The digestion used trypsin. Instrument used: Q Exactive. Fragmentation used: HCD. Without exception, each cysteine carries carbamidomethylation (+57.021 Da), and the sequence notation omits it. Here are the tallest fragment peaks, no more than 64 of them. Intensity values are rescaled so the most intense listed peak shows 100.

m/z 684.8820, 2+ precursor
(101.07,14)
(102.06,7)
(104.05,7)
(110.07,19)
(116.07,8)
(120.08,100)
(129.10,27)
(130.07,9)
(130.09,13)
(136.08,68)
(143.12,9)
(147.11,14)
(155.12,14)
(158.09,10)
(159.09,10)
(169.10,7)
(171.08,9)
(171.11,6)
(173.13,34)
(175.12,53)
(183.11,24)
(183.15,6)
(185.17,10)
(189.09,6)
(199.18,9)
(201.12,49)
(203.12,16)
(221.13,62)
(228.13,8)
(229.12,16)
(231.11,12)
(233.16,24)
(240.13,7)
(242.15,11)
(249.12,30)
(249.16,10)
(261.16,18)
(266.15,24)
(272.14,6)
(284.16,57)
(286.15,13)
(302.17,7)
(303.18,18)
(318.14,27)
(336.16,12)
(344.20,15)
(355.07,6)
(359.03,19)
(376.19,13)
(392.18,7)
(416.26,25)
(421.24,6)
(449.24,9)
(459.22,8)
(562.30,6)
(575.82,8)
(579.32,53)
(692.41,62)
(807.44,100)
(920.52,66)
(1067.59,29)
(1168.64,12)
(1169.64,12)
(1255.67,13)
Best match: ISTFLDIYIQR (prob. 0.99)
Modified residues: none
Chemical formula: C64H101N15O18
Error: +3.3 ppm
Intensity explained: 79%
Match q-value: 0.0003
Protein match: Formate acetyltransferase (pflB, A0A9E1LX87)
Location: 274-284
Precursor neutral mass: 1367.749 Da
Residues the ladder does not order: none
Peak annotations: y6 at 807.44, imm(F) at 120.08, imm(Y) at 136.08, y7 at 920.52, internal TF-CO at 221.13, y5 at 692.41, b3-H2O at 284.16, y4 at 579.32, y1 at 175.12, b2 at 201.12, a2 at 173.13, internal TF at 249.12, y8 at 1067.59, internal STF-H2O at 318.14, y3 at 416.26, internal FL-CO at 233.16, b2-H2O at 183.11, internal FL at 261.16, y2 at 303.18, internal LD at 229.12, imm(Q) at 101.07, y2-NH3 at 286.15, y10 at 1255.67, internal FLD at 376.19, y9 isotope at 1169.64, y9 at 1168.64, internal TF-H2O at 231.11, internal STF at 336.16, internal IQ at 242.15, y1-NH3 at 158.09, internal ST-H2O at 171.08, b4 at 449.24, y9-H2O²⁺ at 575.82, b3 at 302.17, internal DIY at 392.18, y4-NH3 at 562.30, a4 at 421.24, internal ST at 189.09